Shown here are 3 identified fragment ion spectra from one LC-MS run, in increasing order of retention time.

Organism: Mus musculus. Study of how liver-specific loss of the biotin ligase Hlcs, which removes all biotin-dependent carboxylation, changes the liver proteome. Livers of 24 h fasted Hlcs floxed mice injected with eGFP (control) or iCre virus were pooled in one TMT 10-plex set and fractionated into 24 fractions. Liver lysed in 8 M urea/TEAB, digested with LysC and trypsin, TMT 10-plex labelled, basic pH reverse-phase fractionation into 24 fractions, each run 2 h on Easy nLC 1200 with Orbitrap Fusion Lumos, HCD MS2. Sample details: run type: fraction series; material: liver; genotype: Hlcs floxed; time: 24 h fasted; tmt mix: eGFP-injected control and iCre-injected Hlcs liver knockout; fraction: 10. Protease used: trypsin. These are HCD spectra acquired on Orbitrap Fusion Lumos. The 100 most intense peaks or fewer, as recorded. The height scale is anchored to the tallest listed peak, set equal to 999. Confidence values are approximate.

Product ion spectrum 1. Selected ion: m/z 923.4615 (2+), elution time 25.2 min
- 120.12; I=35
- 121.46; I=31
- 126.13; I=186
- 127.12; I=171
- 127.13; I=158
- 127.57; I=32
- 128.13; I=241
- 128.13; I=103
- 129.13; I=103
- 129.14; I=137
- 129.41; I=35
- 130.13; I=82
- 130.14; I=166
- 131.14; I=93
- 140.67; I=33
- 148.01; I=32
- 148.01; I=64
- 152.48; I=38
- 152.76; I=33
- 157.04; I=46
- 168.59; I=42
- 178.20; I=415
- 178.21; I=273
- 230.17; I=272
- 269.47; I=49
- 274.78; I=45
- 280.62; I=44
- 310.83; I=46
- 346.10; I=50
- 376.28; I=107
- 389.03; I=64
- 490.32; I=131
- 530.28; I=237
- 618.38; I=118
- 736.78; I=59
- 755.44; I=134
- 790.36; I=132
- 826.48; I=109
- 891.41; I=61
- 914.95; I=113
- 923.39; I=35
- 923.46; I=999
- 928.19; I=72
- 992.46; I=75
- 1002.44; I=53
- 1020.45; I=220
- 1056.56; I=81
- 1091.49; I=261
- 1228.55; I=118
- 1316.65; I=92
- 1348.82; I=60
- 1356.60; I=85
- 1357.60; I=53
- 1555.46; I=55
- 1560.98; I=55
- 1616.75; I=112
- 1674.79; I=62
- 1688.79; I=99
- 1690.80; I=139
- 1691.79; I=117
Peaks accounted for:
* 923.46 = parent++
* 230.17 = tag ion
* 1091.49 = b8
* 128.13 = tag reporter
* 530.28 = b3
* 1020.45 = b7
* 126.13 = tag reporter
* 127.12 = tag reporter
* 130.14 = tag reporter
* 127.13 = tag reporter
* 129.14 = tag reporter
* 755.44 = y4
* 790.36 = b5
* 490.32 = y2
* 1228.55 = b9
* 618.38 = y3
* 914.95 = parent-NH3++
* 826.48 = y5
* 376.28 = y1
* 128.13 = tag reporter
* 129.13 = tag reporter
* 131.14 = tag reporter
* 1316.65 = y9
* 1356.60 = b10
* 130.13 = tag reporter
* 1056.56 = y7
* 992.46 = a7
* 891.41 = b6
* 1002.44 = b7-H2O
* 1357.60 = b10 M+1
Shortlist:
* (+229.16)-GQDMETEAHQNK(+229.16) 99%
Precursor error: -0.4 ppm
Observed mass: 1844.908 Da

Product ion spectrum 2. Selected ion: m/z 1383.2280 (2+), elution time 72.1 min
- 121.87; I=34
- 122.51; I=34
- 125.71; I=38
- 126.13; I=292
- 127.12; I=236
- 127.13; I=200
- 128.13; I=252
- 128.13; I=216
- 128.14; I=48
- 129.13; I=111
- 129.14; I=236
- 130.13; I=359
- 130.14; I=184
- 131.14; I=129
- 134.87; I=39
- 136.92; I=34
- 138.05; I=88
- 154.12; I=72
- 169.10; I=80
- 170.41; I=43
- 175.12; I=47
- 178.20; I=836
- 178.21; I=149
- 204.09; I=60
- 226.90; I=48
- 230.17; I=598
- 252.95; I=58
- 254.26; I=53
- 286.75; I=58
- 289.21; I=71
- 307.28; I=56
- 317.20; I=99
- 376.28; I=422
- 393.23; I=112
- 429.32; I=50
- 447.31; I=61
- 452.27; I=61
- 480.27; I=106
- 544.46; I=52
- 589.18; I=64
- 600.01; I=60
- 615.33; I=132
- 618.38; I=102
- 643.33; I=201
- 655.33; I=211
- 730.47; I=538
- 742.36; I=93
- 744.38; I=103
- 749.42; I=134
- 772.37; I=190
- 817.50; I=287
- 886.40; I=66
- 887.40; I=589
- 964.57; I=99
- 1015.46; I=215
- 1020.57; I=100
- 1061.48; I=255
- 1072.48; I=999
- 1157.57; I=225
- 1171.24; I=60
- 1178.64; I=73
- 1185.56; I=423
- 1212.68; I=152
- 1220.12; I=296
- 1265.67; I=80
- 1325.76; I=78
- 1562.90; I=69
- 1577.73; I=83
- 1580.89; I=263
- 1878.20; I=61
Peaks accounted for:
* 1072.48 = b7
* 230.17 = tag ion
* 887.40 = b5
* 730.47 = y5
* 1185.56 = b8
* 376.28 = y1
* 130.13 = tag reporter
* 126.13 = tag reporter
* 817.50 = y6
* 1580.89 = y13
* 128.13 = tag reporter
* 127.12 = tag reporter
* 129.14 = tag reporter
* 1157.57 = a8
* 128.13 = tag reporter
* 1015.46 = b6
* 643.33 = b3
* 127.13 = tag reporter
* 772.37 = b4
* 130.14 = tag reporter
* 1212.68 = y9
* 615.33 = a3
* 131.14 = tag reporter
* 129.13 = tag reporter
* 480.27 = b2
* 744.38 = a4
* 317.20 = b1
* 964.57 = y7
* 169.10 = int. PA
* 1325.76 = y10
* 289.21 = a1
* 452.27 = a2
* 128.14 = tag reporter
Shortlist:
* (+229.16)-SYYEDQGIPASITFFSPSGLK(+229.16) 99%
Precursor error: +1.8 ppm
Observed mass: 2764.441 Da

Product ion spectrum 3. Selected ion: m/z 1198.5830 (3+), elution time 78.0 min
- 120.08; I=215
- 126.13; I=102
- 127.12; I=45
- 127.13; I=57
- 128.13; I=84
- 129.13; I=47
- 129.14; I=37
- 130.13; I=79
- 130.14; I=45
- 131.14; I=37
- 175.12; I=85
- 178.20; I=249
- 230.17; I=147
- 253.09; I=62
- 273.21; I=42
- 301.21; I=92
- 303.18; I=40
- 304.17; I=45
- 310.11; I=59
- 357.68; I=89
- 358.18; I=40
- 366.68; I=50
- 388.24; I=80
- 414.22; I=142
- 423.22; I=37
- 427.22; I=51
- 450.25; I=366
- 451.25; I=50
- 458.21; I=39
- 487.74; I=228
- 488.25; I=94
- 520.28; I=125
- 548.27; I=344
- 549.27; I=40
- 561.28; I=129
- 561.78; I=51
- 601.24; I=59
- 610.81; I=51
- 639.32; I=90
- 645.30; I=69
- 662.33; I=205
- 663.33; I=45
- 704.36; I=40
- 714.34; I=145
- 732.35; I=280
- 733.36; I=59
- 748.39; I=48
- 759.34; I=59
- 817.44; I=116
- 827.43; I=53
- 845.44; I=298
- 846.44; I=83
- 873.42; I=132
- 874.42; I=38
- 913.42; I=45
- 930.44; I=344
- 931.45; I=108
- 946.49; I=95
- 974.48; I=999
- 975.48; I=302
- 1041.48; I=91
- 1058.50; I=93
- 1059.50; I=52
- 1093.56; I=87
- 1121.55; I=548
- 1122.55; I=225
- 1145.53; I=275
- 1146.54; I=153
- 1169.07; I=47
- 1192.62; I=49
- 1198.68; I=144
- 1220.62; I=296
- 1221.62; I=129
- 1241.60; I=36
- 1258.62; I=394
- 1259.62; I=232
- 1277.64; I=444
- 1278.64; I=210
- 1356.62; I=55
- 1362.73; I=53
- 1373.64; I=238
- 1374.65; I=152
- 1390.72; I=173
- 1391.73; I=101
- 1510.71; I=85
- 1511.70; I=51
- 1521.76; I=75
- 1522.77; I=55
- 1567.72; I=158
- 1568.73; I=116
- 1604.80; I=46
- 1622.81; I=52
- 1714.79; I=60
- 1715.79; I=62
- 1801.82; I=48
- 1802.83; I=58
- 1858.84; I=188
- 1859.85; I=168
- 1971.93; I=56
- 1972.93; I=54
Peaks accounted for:
* 974.48 = b7
* 1121.55 = b8
* 1277.64 = b10
* 1258.62 = y11
* 450.25 = y3
* 930.44 = y8
* 548.27 = b3
* 975.48 = b7 M+1
* 845.44 = b6
* 1220.62 = b9
* 732.35 = b5
* 1145.53 = y10
* 1373.64 = y12
* 1259.62 = y11 M+1
* 1122.55 = b8 M+1
* 120.08 = imm(F)
* 1278.64 = b10 M+1
* 662.33 = y5
* 1858.84 = y17
* 1390.72 = b11
* 1859.85 = y17 M+1
* 1567.72 = y14
* 1146.54 = y10 M+1
* 1374.65 = y12 M+1
* 230.17 = tag ion
* 714.34 = b5-H2O
* 873.42 = y7
* 1221.62 = b9 M+1
* 520.28 = a3
* 817.44 = a6
* 1568.73 = y14 M+1
* 931.45 = y8 M+1
* 126.13 = tag reporter
* 1391.73 = b11 M+1
* 946.49 = a7
* 1058.50 = y9
* 301.21 = b1
* 1041.48 = y9-NH3
* 1093.56 = a8
* 175.12 = y1
* 1510.71 = y13
* 128.13 = tag reporter
* 846.44 = b6 M+1
* 388.24 = b2
* 130.13 = tag reporter
* 1521.76 = b12
* 645.30 = y5-NH3
* 1715.79 = y15 M+1
* 253.09 = int. HD
* 1714.79 = y15
* 310.11 = int. GHD
* 759.34 = y6-NH3
* 733.36 = b5 M+1
* 1802.83 = y16 M+1
* 127.13 = tag reporter
* 1971.93 = y18
* 1522.77 = b12 M+1
* 1356.62 = y12-NH3
* 1972.93 = y18 M+1
* 827.43 = b6-H2O
* 1362.73 = a11
* 1622.81 = b13
* 1059.50 = y9 M+1
* 1511.70 = y13 M+1
* 427.22 = int. PSLE
* 451.25 = y3 M+1
* 1192.62 = a9
* 1801.82 = y16
* 129.13 = tag reporter
* 1604.80 = b13-H2O
* 127.12 = tag reporter
* 304.17 = int. FVG
* 663.33 = y5 M+1
* 130.14 = tag reporter
* 913.42 = y8-NH3
* 273.21 = a1
* 704.36 = a5
* 549.27 = b3 M+1
* 303.18 = y2
* 874.42 = y7 M+1
* 129.14 = tag reporter
* 131.14 = tag reporter
* 1241.60 = y11-NH3
Shortlist:
* (+229.16)-ASC(+57.02)PSLEFVGLMTIGSFGHDLSQGPNPDFQR 99%
Precursor error: -0.3 ppm
Observed mass: 3592.727 Da